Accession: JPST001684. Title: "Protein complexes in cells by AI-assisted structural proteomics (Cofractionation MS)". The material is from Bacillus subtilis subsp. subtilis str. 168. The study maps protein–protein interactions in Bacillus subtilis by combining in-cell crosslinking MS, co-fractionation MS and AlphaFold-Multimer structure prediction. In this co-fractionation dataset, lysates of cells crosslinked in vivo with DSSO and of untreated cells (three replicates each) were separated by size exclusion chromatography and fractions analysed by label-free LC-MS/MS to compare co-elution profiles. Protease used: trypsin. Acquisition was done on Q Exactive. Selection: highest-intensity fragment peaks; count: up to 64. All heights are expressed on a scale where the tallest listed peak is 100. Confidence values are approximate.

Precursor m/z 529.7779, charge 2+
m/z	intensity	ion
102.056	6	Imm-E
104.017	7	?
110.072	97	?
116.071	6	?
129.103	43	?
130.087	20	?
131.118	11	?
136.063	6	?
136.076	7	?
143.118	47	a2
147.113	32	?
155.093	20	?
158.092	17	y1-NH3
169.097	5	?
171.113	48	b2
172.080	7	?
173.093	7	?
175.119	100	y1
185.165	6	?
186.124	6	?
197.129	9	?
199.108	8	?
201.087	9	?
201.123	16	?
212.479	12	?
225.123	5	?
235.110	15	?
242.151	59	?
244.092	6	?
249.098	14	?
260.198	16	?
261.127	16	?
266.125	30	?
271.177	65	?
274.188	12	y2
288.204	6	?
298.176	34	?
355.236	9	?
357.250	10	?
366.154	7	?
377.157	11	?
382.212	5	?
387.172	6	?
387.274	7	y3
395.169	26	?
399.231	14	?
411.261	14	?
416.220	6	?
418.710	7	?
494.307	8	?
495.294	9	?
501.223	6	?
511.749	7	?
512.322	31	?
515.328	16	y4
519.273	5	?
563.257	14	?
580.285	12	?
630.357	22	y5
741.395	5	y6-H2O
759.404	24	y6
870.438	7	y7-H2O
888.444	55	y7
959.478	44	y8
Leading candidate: VAEEDQIVR
P(correct): 0.99
Modifications: none
Formula: C44H75N13O17
Precursor error: +0.8 ppm
Share of listed intensity explained: 34%
Cleavages seen: 8 of 8
Protein: Putative ring-cleaving dioxygenase MhqE (mhqE, O34543)
Residues: 177-185
Neutral mass: 1057.541 Da